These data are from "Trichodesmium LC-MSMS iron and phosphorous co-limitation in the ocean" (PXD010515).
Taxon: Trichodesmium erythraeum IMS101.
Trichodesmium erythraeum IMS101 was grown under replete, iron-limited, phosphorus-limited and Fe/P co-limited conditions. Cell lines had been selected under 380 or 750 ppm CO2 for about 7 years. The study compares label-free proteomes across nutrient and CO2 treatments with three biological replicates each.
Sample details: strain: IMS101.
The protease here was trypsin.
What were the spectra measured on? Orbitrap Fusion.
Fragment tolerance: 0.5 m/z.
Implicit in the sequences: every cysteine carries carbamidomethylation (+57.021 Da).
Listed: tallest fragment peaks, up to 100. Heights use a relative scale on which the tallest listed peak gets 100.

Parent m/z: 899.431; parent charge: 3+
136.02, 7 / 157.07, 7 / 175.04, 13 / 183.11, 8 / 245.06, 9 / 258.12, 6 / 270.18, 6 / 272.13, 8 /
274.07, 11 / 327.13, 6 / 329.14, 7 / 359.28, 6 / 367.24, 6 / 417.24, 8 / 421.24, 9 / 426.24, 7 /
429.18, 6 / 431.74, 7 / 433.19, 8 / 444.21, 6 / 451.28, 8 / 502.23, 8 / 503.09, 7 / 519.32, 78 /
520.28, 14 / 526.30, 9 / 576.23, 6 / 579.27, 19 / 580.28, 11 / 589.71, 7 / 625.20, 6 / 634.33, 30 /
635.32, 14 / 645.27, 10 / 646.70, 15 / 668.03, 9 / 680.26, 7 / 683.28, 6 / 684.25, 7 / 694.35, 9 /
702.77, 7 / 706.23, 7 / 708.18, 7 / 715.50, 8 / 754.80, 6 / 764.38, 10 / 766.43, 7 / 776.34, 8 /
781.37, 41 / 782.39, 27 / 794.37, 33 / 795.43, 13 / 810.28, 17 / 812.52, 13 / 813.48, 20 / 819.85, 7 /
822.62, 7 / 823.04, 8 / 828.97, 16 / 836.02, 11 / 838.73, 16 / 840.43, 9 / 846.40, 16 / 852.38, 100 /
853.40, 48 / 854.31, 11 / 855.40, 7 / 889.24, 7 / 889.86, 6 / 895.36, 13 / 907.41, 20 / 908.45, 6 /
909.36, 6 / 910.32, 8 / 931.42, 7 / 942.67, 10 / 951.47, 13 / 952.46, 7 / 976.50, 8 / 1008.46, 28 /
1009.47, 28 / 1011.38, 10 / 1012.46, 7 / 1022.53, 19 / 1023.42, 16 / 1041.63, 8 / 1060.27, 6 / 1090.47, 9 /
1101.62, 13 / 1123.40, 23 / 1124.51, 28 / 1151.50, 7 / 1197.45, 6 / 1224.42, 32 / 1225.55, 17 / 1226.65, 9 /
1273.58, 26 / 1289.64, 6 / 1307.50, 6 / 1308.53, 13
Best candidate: LTVHQSQIDESSFTDGVAFDGSSIR
Posterior probability: 99%
Other contenders: nothing close
Chemical formula: C115H178N32O43
Matched intensity: 54%
Protein match: Glutamine synthetase (Tery_3834, Q10XZ7)
Residues: 34-58
Protein's organism: Trichodesmium erythraeum
Termini: one end was not made by the enzyme
Peak assignments: 175.04 (y1), 519.32 (y5), 634.33 (y6), 781.37 (y7), 852.38 (y8), 951.47 (y9), 1008.46 (y10), 1224.42 (y12), 895.36 (y17^2), 451.28 (b4), 579.27 (b5), 794.37 (b7), 907.41 (b8), 1022.53 (b9), 1151.50 (b10), 576.23 (b10^2), 157.07 (y1-18), 270.18 (y2-18), 444.21 (y4-18), 502.23 (y5-17), 828.97 (y16-18^2), 433.19 (b4-18), 776.34 (b7-18), 1308.53 (b12-17), 836.02 (b15-18^2), 766.43 (a7), 764.38 (y15-18^2 or y7-17), 1123.40 (y11 or y21^2), 520.28 (y5 isotope), 635.32 (y6 isotope), 795.43 (b7 isotope), 853.40 (y8 isotope), 908.45 (b8 isotope), 952.46 (y9 isotope), 1023.42 (b9 isotope), 1225.55 (y12 isotope)